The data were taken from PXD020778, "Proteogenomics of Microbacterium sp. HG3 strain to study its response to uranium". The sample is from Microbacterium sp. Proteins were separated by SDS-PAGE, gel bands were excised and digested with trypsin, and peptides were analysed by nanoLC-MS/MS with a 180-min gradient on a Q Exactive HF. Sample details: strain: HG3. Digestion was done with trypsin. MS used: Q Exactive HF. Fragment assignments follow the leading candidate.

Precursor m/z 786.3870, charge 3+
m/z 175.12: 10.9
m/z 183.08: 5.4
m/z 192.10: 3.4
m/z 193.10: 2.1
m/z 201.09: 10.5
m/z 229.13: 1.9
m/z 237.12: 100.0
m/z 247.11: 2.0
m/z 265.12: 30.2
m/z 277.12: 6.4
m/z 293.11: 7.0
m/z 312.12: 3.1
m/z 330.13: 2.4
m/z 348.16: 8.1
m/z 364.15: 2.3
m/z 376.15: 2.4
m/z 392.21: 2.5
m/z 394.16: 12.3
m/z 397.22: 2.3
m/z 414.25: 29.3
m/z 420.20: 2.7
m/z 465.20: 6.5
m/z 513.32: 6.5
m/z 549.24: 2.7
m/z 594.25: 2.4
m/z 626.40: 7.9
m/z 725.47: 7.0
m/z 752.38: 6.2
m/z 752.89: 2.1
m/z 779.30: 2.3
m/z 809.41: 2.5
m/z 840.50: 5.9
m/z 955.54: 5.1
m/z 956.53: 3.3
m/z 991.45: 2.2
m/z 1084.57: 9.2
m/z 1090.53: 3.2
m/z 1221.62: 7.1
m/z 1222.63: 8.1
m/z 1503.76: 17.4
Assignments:
ion	m/z
a2	237.12
b2	265.12
y4	414.25
y15	1503.76
b3	394.16
y1	175.12
int(EA)	201.09
y10	1084.57
int(AEF)	348.16
y11 isotope	1222.63
y6	626.40
y11	1221.62
int(YE)	293.11
y7	725.47
y5	513.32
b4	465.20
int(EF)	277.12
y15++	752.38
y8	840.50
int(EA-H2O)	183.08
int(EAE-H2O)	312.12
int(PGGAH)	420.20
int(EAE)	330.13
b3-H2O	376.15
y4-NH3	397.22
int(YEA)	364.15
b2-H2O	247.11
y2-NH3	229.13
Putative peptide: TYEAEFLPGGAHEDDVIVPAAR
Confidence: 99%
Molecular formula: C105H157N27O35; Mass error: +2.4 ppm; Share of listed intensity explained: 90%; Cleavages seen: 12 of 21; Neutral mass: 2356.139 Da